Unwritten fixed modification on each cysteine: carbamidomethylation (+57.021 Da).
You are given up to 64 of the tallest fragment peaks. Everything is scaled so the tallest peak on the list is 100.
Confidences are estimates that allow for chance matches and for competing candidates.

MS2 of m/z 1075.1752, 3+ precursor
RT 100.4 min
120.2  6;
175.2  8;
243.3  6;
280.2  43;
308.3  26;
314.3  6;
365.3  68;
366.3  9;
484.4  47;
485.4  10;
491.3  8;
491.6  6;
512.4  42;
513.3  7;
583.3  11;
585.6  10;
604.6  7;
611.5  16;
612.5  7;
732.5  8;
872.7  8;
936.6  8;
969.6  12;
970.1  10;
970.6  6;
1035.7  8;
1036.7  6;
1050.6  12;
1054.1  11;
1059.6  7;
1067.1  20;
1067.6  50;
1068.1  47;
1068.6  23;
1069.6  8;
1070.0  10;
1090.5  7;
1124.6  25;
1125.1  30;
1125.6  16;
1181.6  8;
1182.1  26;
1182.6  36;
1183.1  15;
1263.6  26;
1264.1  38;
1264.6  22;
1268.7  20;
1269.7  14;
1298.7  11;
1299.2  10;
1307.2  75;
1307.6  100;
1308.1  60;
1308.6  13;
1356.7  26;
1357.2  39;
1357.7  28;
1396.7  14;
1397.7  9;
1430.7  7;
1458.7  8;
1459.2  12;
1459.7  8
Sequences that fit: no reliable match

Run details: Sample origin: Homo sapiens. The protein sample was treated with trypsin for digestion. Spectra were recorded on Orbitrap Fusion Lumos using HCD fragmentation. MS2 resolution: low (0.5 m/z tolerance).